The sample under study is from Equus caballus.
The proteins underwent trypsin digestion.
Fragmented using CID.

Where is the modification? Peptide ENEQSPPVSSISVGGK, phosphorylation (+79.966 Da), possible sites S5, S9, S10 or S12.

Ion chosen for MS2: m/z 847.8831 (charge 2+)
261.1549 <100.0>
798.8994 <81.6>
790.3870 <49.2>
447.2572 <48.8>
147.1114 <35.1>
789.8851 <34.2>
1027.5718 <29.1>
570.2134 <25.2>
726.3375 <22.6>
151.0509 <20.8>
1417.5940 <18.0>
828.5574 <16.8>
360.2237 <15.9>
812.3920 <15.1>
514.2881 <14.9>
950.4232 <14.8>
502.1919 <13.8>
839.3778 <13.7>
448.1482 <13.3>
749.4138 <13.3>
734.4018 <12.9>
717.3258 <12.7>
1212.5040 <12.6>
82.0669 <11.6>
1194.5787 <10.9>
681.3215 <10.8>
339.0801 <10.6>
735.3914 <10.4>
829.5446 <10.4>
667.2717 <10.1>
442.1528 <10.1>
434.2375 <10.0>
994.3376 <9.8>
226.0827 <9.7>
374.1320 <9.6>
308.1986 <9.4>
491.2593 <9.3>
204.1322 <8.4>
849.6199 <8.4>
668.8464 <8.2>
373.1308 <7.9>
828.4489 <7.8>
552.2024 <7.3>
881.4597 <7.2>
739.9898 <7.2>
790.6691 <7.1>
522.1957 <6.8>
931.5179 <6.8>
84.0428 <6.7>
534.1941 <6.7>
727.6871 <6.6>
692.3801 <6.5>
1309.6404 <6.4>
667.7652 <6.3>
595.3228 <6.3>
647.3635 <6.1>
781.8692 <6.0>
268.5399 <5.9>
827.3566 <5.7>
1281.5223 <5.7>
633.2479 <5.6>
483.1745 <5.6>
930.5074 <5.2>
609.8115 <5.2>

site: S5 | peptide: ENEQS[+79.9663]PPVSSISVGGK. y(11) 2+ at 514.2881, y(8) at 734.4018 and y(11) at 1027.5718: consistent with S5, not with S9. The fragment evidence, y(11) 2+ at 514.2881, y(8) at 734.4018 and y(11) at 1027.5718, agrees with S5 but not with S10. S5 accounts for y(5) at 447.2572, y(11) 2+ at 514.2881 and y(11) at 1027.5718, which S12 cannot do.

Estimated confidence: 0.95
Interpreted peaks:
- immonium E-H2O, 84.0428
- y(1), 147.1114
- y(2), 204.1322
- b(2)-H2O, 226.0827
- y(3), 261.1549
- y(4), 360.2237
- b(3), 373.1308
- y(5), 447.2572
- b(4)-H2O, 483.1745
- y(11) 2+, 514.2881
- b(5)-H3PO4, 570.2134
- y(7), 647.3635
- b(6)-H3PO4, 667.2717
- y(14)-H2O 2+, 717.3258
- y(14) 2+, 726.3375
- y(8), 734.4018
- p-H3PO4 2+, 798.8994
- p-NH3 2+, 839.3778
- y(10), 930.5074
- b(9)-H3PO4, 950.4232
- y(11), 1027.5718
- y(12), 1194.5787
- b(13)-NH3, 1417.5940